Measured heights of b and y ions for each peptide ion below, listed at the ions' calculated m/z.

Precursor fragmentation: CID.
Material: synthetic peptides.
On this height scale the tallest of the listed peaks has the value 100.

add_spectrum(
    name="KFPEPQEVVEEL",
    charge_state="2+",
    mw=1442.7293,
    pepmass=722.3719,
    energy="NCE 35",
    peakList=[(261.145, 5.0, "y2"), (276.171, 4.0, "b2"), (373.223, 2.0, "b3"), (390.187, 7.0, "y3"), (478.248, 2.0, "b8++"), (489.255, 9.0, "y4"), (502.266, 24.0, "b4"), (527.782, 6.0, "b9++"), (588.324, 5.0, "y5"), (592.303, 11.0, "b10++"), (599.319, 2.0, "b5"), (656.825, 100.0, "b11++"), (856.420, 9.0, "b7"), (942.478, 31.0, "y8"), (955.488, 31.0, "b8"), (1054.557, 43.0, "b9"), (1168.573, 12.0, "y10"), (1183.599, 28.0, "b10"), (1312.642, 3.0, "b11")]
)

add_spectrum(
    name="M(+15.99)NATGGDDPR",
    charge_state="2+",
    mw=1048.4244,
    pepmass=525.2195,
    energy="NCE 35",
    peakList=[(175.119, 6.0, "y1"), (262.086, 10.0, "b2"), (272.172, 100.0, "y2"), (333.123, 13.0, "b3"), (387.199, 3.0, "y3"), (434.170, 9.0, "b4"), (491.192, 4.0, "b5"), (502.226, 3.0, "y4"), (559.247, 4.0, "y5"), (616.269, 15.0, "y6"), (663.240, 3.0, "b7"), (717.316, 25.0, "y7"), (778.267, 85.0, "b8"), (788.353, 8.0, "y8"), (902.396, 1.0, "y9")]
)

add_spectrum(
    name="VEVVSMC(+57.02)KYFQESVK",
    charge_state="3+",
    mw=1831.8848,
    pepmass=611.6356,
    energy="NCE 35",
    peakList=[(229.118, 10.0, "b2"), (328.187, 5.0, "b3"), (427.255, 2.0, "b4"), (514.287, 2.0, "b5"), (548.762, 2.0, "b9++"), (590.314, 3.0, "y5"), (594.790, 3.0, "y9++"), (660.310, 4.0, "y10++"), (703.826, 22.0, "y11++"), (737.383, 2.0, "y6"), (753.360, 32.0, "y12++"), (794.363, 1.0, "b13++"), (802.894, 100.0, "y13++"), (867.415, 11.0, "y14++")]
)

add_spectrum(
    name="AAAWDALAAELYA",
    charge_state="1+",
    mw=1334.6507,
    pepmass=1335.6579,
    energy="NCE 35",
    peakList=[(699.346, 3.0, "b7"), (770.383, 11.0, "b8"), (841.420, 8.0, "b9"), (970.463, 26.0, "b10"), (1083.547, 66.0, "b11"), (1246.610, 100.0, "b12")]
)

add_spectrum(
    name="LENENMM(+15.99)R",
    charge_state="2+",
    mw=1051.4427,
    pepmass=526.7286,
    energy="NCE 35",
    peakList=[(175.119, 4.0, "y1"), (243.134, 38.7, "b2"), (322.154, 9.3, "y2"), (357.177, 5.3, "b3"), (405.665, 18.7, "y6++"), (453.195, 16.0, "y3"), (470.187, 10.7, "y7++"), (486.219, 25.3, "b4"), (567.238, 24.0, "y4"), (600.262, 5.3, "b5"), (696.280, 17.3, "y5"), (731.303, 2.7, "b6"), (810.323, 100.0, "y6"), (878.338, 2.7, "b7"), (939.366, 5.3, "y7")]
)

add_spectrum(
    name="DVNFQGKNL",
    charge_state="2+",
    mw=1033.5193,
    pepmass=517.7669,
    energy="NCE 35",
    peakList=[(215.103, 33.0, "b2"), (216.134, 3.0, "y4++"), (246.145, 34.0, "y2"), (329.146, 33.0, "b3"), (353.698, 2.0, "y6++"), (374.240, 10.0, "y3"), (395.198, 7.0, "b7++"), (410.719, 35.0, "y7++"), (431.261, 80.0, "y4"), (452.220, 46.0, "b8++"), (460.253, 19.0, "y8++"), (476.214, 47.0, "b4"), (559.320, 48.0, "y5"), (604.273, 48.0, "b5"), (661.294, 16.0, "b6"), (706.388, 49.0, "y6"), (789.389, 82.0, "b7"), (820.431, 100.0, "y7"), (903.432, 80.0, "b8"), (919.500, 5.0, "y8")]
)

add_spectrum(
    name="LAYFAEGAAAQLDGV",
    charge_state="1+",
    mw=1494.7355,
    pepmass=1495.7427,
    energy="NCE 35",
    peakList=[(531.277, 3.0, "y5"), (566.297, 5.0, "b5"), (602.314, 1.0, "y6"), (673.352, 7.0, "y7"), (695.340, 2.0, "b6"), (744.389, 3.0, "y8"), (752.361, 3.0, "b7"), (801.410, 15.0, "y9"), (823.398, 28.0, "b8"), (894.436, 58.0, "b9"), (930.453, 10.0, "y10"), (965.473, 68.0, "b10"), (1001.490, 6.0, "y11"), (1093.531, 66.0, "b11"), (1148.558, 12.0, "y12"), (1206.615, 100.0, "b12"), (1311.622, 20.0, "y13"), (1321.642, 52.0, "b13"), (1378.664, 19.0, "b14")]
)